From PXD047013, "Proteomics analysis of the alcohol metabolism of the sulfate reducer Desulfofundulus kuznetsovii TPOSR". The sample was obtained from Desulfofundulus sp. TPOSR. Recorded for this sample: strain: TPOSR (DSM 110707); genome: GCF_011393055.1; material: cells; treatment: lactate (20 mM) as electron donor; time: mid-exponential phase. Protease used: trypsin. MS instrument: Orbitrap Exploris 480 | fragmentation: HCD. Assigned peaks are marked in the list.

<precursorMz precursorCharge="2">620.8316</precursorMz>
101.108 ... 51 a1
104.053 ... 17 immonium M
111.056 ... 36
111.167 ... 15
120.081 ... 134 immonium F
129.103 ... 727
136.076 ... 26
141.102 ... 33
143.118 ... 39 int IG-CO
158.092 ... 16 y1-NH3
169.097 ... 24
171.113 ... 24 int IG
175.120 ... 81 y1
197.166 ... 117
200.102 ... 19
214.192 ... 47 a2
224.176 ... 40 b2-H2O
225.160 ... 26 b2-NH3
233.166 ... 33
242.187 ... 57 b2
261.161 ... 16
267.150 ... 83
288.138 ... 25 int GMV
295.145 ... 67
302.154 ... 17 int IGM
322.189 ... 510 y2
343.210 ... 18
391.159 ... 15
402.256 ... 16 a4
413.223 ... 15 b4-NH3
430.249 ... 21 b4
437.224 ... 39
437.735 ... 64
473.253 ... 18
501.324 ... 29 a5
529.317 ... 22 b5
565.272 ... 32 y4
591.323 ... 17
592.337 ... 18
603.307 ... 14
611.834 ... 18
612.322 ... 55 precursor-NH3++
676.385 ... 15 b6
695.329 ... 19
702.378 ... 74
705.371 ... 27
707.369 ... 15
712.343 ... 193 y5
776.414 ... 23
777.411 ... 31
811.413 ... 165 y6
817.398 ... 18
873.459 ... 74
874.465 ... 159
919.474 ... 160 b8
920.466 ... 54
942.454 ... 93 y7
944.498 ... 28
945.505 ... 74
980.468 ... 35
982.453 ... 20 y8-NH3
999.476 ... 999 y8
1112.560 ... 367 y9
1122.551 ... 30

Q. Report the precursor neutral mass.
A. Result 1239.649 Da; calc: (m/z − 1.00728) × 2.

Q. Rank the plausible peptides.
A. {"KIGMVFQDFR": 0.99}

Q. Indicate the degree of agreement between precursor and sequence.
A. Expected m/z 620.8290; deviation +4.2 ppm.